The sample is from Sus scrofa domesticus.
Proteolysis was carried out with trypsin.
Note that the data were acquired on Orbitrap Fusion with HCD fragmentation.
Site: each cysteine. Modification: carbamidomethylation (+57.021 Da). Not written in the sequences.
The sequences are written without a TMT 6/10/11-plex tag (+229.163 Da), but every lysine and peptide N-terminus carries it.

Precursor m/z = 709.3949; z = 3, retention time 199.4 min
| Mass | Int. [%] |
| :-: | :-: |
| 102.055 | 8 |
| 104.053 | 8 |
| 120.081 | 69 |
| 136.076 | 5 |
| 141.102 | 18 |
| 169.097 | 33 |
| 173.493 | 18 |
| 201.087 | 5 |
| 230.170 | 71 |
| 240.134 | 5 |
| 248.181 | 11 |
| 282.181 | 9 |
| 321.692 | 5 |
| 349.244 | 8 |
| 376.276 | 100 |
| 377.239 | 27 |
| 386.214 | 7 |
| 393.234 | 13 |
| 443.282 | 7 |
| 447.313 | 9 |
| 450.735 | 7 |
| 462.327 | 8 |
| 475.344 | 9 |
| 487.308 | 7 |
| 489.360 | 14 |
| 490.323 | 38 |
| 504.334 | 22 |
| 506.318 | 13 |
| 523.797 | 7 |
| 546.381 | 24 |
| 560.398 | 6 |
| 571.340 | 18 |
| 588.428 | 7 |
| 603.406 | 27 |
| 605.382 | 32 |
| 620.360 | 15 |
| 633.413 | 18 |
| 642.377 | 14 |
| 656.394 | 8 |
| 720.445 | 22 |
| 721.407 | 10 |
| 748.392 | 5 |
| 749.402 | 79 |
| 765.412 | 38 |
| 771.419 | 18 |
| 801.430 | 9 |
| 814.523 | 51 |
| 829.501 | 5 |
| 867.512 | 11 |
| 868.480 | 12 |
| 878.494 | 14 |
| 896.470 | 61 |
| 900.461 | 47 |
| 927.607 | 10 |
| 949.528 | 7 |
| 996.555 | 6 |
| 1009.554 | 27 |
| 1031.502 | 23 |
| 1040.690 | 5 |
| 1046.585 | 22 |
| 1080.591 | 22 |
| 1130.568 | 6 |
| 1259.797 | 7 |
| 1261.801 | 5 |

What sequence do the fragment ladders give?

The uncharged mass of the precursor at m/z 709.3949 (3+) is 2125.163 Da.

y series from the C-terminal end, starting value H2O + H+ (19.018):
y1 376.276: +357.258 = K(+229.16)
y2 504.334: +128.058 = Q
y3 605.382: +101.048 = T
y4 765.412: +160.030 = C(+57.02)
y5 878.494: +113.082 = L/I
y6 949.528: +71.034 = A
y7 1046.585: +97.057 = P
What is left from the last y ion to MH+: 1079.59 = a stretch that the mass alone does not identify

The b ions, taken from the N-terminus, build up from a proton (1.007):
b1 393.234: +392.227 = Y with the terminal +229.16
b2 506.318: +113.084 = L/I
b3 620.360: +114.042 = N
b4 749.402: +129.042 = E
b5 896.470: +147.068 = F
b6 1009.554: +113.084 = L/I
b7 1080.591: +71.037 = A

We match the spectrum to YINEFLAPALCTQK, calculated mass 2125.165 Da. The ladders do not distinguish L from I.

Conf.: 99%
Interpreted peaks:
102.055,imm E
120.081,imm F
136.076,imm Y
141.102,int AP-CO
169.097,int AP
230.170,cleaved tag
240.134,int APA
282.181,int LAP
376.276,y1
393.234,b1
487.308,y2-NH3
504.334,y2
506.318,b2
523.797,y7(2+)
605.382,y3
620.360,b3
721.407,a4
748.392,y4-NH3
749.402,b4
765.412,y4
868.480,a5
878.494,y5
896.470,b5
949.528,y6
1009.554,b6
1046.585,y7
1080.591,b7
Looks chimeric with: NVQAEEMVEFSSGLK/3 at m/z 709.38, with b2 443.282, y2 489.360, y3 546.381, b3 571.340, y4 633.413, b4 642.377, y5 720.445, b5 771.419, y6 867.512, b6 900.461, y7 996.555, b7 1031.502, b8 1130.568